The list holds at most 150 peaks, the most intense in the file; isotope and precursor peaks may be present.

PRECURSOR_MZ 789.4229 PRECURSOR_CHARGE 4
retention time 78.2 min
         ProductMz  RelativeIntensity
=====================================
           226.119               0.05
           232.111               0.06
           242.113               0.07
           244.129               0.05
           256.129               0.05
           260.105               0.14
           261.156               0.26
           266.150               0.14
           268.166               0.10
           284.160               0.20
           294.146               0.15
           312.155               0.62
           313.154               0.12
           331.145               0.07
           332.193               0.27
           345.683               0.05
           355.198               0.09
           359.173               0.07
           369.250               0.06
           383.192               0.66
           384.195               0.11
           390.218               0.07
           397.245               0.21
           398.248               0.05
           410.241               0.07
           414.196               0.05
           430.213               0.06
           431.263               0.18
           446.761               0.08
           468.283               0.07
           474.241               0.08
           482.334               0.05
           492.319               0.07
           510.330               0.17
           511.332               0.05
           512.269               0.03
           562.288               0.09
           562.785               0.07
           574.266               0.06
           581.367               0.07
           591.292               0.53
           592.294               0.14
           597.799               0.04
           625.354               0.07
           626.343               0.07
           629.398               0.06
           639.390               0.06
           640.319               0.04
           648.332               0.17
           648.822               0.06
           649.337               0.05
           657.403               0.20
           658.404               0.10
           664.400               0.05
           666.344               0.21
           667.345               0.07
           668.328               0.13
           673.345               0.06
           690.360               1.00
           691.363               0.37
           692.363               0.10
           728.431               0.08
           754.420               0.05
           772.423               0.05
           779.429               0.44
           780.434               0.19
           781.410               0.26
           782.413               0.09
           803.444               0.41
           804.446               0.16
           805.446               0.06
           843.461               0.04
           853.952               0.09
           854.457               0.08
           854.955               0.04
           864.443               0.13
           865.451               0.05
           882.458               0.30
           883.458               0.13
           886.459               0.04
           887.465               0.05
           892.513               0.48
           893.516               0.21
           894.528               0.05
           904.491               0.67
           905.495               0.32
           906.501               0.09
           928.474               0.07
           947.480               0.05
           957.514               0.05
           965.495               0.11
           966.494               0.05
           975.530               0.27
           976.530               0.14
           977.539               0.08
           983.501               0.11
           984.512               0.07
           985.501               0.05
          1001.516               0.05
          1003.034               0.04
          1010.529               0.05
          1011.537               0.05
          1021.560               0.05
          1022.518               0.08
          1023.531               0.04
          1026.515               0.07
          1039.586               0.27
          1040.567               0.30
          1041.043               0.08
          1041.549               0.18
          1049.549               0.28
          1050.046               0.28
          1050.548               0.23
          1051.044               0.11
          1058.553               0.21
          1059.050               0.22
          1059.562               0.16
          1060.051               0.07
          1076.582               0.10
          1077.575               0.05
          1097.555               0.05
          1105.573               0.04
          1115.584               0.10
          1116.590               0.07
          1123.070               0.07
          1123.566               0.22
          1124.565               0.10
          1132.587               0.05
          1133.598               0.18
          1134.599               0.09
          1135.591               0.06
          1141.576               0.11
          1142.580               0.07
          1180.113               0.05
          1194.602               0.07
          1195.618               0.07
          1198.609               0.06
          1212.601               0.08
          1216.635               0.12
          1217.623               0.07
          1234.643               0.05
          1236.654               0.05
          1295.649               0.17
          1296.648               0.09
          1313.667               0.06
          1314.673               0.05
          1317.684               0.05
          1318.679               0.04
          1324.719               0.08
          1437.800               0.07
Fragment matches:
261.156,y(2) +NK
332.193,y(3) +A
431.263,y(4) +V
591.292,y(5) +C[Carbamidomethyl]
690.360,y(6) +V
345.683,y(6)^2+
803.444,y(7) +I
904.491,y(8) +T
975.530,y(9) +A
1076.582,y(10) +T
1133.598,y(11) +G
1234.643,y(12) +T
1058.553,y(20)^2+
312.155,b(3) +DPV
383.192,b(4) +A
666.344,b(7) +PSV
779.429,b(8) +L
892.513,b(9) +L
1039.586,b(10) +F
853.952,b(16)^2+
1011.537,b(19)^2+ +LTT
244.129,y(2)-17
574.266,y(5)-17
887.465,y(8)-17
957.514,y(9)-18
1115.584,y(11)-18
1216.635,y(12)-18
1217.623,y(12)-17
1317.684,y(13)-18
1001.516,y(19)-17^2+
1049.549,y(20)-18^2+
1123.070,y(21)-18^2+
1123.566,y(21)-17^2+
1180.113,y(22)-17^2+
1236.654,y(23)-17^2+
294.146,b(3)-18
648.332,b(7)-18
1003.034,b(19)-17^2+
284.160,a(3)
355.198,a(4)
232.111,int(VC[Carbamidomethyl]-28)
256.129,int(APS)
260.105,int(VC[Carbamidomethyl])
268.166,int(PVA)
331.145,int(C[Carbamidomethyl]VA)
359.173,int(VC[Carbamidomethyl]V)
397.245,int(PSVL)
410.241,int(PPSK)
430.213,int(VC[Carbamidomethyl]VA)
474.241,int(TIVC[Carbamidomethyl])
510.330,int(PSVLL)
668.328,int(PPSKEE)
384.195,b(4) isotope
398.248,int(PSVL) isotope
511.332,int(PSVLL) isotope
592.294,y(5) isotope
649.337,b(7)-18 isotope
667.345,b(7) isotope
691.363,y(6) isotope
692.363,y(6) 2nd isotope
780.434,b(8) isotope
804.446,y(7) isotope
805.446,y(7) 2nd isotope
854.457,b(16)^2+ isotope
854.955,b(16)^2+ 2nd isotope
893.516,b(9) isotope
905.495,y(8) isotope
906.501,y(8) 2nd isotope
976.530,y(9) isotope
977.539,y(9) 2nd isotope
1050.046,y(20)-18^2+ isotope
1050.548,y(20)-18^2+ 2nd isotope
1051.044,y(20)-18^2+ 3rd isotope
1059.050,y(20)^2+ isotope
1116.590,y(11)-18 isotope
1134.599,y(11) isotope
1318.679,y(13)-18 isotope
Peptide call: DPVAPSVLLFPPSKEELTTGTATIVC[Carbamidomethyl]VANK (very high, 99%)
Modified residues: carbamidomethylation on C26 | Molecular formula: C141H232N34O45S | Calculated monoisotopic mass: 3153.6632 Da | Precursor mass error: -0.2 ppm | Bond coverage: 18 of 29 | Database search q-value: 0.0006 | Measured neutral mass: 3153.662 Da | Peptide ends: one end was not made by the enzyme

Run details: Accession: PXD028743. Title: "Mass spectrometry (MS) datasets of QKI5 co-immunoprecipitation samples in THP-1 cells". Origin (species): Homo sapiens. Conditions of this sample: strain: THP-1; material: nuclear lysate; treatment: IgG control immunoprecipitation. Digestion of the proteins employed trypsin. Measured on Q Exactive (HCD).